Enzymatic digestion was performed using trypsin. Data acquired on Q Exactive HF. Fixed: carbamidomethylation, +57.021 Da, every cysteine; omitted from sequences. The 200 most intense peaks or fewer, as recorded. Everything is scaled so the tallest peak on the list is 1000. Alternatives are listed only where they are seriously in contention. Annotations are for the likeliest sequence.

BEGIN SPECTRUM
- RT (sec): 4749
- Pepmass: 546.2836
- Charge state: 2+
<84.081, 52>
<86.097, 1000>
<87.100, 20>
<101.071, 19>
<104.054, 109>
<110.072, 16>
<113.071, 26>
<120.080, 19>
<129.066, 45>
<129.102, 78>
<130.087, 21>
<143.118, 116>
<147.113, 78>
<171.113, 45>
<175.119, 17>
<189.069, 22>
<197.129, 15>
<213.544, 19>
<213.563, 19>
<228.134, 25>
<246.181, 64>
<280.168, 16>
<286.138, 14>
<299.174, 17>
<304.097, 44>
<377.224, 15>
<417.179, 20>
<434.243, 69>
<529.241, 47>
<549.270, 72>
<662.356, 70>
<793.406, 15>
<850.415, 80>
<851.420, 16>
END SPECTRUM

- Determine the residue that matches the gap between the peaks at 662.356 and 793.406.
  The two peaks differ by 131.050; this matches methionine (M), residue mass 131.040.

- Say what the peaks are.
  147.11 y1, 246.18 y2, 377.22 y3, 434.24 y4, 549.27 y5, 662.36 y6, 793.41 y7, 850.42 y8, 129.07 b2, 299.17 b4, 129.10 y1-H2O, 130.09 y1-NH3, 101.07 a2, 143.12 int GL-CO, 171.11 int GL, 189.07 int GM, 228.13 int GLG, 286.14 int LDG, 304.10 int DGM, 417.18 int GMLD, 84.08 imm(K-NH3), 86.10 imm(L/I), 104.05 imm(M), 87.10 imm(L/I)+i, 851.42 y8+i

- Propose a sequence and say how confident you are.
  {"AGLGMLDGMVK": 0.99}

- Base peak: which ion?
  The signal at m/z 86.097 corresponds to imm(L/I), namely the immonium ion of leucine or isoleucine.

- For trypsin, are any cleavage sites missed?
  No missed cleavages.

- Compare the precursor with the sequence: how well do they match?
  Error +1.1 ppm vs. calculated m/z 546.2830.

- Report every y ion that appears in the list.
  y1, y2, y3, y4, y5, y6, y7 and y8.